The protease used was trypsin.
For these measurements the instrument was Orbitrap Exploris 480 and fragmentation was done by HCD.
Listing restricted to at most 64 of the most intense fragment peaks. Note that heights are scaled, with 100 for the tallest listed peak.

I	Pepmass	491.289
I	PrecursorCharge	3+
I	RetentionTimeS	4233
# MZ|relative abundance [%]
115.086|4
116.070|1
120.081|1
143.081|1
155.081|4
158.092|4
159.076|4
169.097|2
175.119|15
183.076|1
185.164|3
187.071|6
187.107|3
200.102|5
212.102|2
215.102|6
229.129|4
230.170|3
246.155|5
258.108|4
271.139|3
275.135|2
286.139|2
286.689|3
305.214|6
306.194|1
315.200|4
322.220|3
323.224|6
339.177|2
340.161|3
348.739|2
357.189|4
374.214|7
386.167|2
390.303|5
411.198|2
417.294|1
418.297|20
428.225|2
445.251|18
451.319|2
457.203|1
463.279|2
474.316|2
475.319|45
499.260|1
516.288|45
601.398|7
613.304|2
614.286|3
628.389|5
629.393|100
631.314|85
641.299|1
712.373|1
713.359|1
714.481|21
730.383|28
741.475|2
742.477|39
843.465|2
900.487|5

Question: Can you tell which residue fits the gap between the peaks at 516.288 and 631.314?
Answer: A difference of 115.026 is observed; it matches aspartate (D), residue mass 115.027.

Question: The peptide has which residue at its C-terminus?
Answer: R, that is, arginine.

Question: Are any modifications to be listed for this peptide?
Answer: Reportable modification: yes; a TMTpro tag on the N-terminus.

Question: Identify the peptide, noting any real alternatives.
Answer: [TMTpro]-LGPGLVDAAQAR (confidence 99%)

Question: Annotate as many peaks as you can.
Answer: {"115.09": "internal AA-CO", "143.08": "internal AA", "155.08": "internal GP", "158.09": "y1-NH3", "159.08": "internal DA-CO", "175.12": "y1", "187.07": "internal DA", "187.11": "internal VD-CO", "200.10": "internal AQ", "212.10": "internal GPG", "215.10": "internal VD", "229.13": "y2-NH3", "246.16": "y2", "258.11": "internal DAA", "271.14": "internal AAQ", "286.14": "internal VDA", "305.21": "whole tag", "357.19": "y3-NH3", "374.21": "y3", "386.17": "internal DAAQ", "390.30": "a1", "418.30": "b1", "428.23": "y4-NH3", "445.25": "y4", "475.32": "b2", "499.26": "y5-NH3", "516.29": "y5", "601.40": "a4", "613.30": "y6-H2O", "614.29": "y6-NH3", "629.39": "b4", "631.31": "y6", "712.37": "y7-H2O", "713.36": "y7-NH3", "714.48": "a5", "730.38": "y7", "742.48": "b5", "843.47": "y8", "900.49": "y9"}

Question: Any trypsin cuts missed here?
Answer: No, none.

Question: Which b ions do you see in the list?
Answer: b1, b2, b4 and b5.

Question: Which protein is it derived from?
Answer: Amine oxidase [copper-containing] 3 (AOC3, Q16853), residues 79 to 90.

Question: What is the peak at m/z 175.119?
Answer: m/z 175.119 is labelled y1, which refers to the last residue (R), charge 1+.